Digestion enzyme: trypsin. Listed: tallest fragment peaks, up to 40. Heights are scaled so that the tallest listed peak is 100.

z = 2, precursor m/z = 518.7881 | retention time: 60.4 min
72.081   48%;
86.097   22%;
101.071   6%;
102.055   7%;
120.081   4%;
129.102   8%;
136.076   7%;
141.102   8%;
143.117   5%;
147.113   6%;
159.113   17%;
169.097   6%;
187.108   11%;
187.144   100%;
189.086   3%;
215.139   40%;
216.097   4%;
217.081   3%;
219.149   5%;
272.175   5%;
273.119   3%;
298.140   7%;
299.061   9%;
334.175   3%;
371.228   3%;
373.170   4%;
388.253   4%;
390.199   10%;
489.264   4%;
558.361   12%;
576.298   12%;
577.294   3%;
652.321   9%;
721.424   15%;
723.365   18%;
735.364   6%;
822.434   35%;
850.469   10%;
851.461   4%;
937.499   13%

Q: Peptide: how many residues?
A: Residues: 9.

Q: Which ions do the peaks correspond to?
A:
147.11	y1 +K
388.25	y3 +QL
558.36	y5 +GL
721.42	y6 +Y
850.47	y7 +E
937.50	y8 +S
187.11	b2 +VS
129.10	y1-H2O
371.23	y3-NH3
169.10	b2-H2O
298.14	b3-H2O
159.11	a2
334.18	int YGL
72.08	immonium V
86.10	immonium L/I
101.07	immonium Q
102.06	immonium E
136.08	immonium Y

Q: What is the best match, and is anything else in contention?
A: VSEYGLQLK
Conf.: 0.99